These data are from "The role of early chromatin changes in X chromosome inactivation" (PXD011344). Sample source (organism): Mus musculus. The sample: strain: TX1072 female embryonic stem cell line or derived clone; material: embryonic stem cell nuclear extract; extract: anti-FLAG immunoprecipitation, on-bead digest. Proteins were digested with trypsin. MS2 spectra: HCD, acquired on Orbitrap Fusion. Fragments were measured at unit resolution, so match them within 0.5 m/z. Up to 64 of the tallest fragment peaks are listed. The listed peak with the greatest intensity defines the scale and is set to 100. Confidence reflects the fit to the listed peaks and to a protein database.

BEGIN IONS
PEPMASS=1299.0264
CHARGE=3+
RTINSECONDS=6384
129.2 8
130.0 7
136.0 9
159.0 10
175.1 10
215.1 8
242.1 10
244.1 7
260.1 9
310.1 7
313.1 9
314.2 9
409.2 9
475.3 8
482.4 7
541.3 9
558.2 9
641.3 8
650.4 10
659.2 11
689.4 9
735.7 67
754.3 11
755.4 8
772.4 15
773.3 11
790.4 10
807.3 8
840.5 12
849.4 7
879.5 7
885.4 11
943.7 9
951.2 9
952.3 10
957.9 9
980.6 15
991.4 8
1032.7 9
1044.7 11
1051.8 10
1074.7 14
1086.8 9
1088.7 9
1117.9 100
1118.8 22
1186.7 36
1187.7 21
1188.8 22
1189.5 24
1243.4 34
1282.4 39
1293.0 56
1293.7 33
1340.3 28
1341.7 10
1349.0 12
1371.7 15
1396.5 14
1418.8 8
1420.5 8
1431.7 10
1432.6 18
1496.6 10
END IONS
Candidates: {"DGSASGTTLLEALDCILPPTRPTDKPLRLPLQDVYK with an M+1 precursor": 0.30, "DGSASGTTLLEALDCILPPTRPTDKPLRLPLQ[+0.9840]DVYK": 0.05}
Ions assigned, taking the likeliest candidate:
129.2	y1-H2O
136.0	imm. Y
242.1	b3-H2O
260.1	b3
310.1	y2
313.1	b4-H2O
409.2	y3
475.3	b6
558.2	b7-H2O
659.2	b8-H2O
735.7	y12²⁺
772.4	b9-H2O
790.4	b9
879.5	b18²⁺
885.4	b10-H2O
1032.7	b11
1117.9	y19²⁺
1282.4	y22²⁺
1293.0	parent-H2O³⁺
1341.7	y11
1396.5	y24²⁺
1431.7	y25²⁺
1496.6	y26²⁺